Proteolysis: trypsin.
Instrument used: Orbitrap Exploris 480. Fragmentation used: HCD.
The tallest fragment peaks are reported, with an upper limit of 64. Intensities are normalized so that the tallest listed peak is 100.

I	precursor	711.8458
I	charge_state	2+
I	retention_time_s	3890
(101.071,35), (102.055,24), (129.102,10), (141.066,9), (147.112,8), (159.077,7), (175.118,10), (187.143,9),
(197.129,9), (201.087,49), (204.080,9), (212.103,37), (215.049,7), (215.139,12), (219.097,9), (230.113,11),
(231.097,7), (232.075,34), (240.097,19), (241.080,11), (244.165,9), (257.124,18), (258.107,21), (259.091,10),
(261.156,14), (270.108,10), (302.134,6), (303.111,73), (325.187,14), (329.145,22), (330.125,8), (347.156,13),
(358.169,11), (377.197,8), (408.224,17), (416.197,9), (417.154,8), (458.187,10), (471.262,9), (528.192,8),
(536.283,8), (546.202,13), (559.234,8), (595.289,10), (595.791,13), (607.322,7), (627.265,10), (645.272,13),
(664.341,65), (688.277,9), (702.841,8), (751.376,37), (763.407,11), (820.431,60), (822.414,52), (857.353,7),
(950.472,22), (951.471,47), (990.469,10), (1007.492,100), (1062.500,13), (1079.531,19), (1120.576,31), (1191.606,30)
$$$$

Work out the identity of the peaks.
175.118: y1 | 377.197: y3 | 664.341: y6 | 751.376: y7 | 822.414: y8 | 950.472: y9 | 1007.492: y10 | 1120.576: y11 | 1191.606: y12 | 232.075: b2 | 303.111: b3 | 416.197: b4 | 990.469: y10-NH3 | 204.080: a2 | 702.841: precursor-H2O++ | 141.066: int. AS-H2O | 159.077: int. AS | 257.124: int. GQA | 101.071: imm(Q)

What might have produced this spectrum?
AC[Carbamidomethyl]ALGQASSSIMAR
Estimated confidence: secure, 99%
Likely also present: LTQQMGVGAQFGGK (2+, m/z 711.36): 147.112: y1 | 215.139: b2 | 261.156: y3 | 408.224: y4 | 536.283: y5 | 607.322: y6 | 763.407: y8 | 820.431: y9 | 951.471: y10 | 1079.531: y11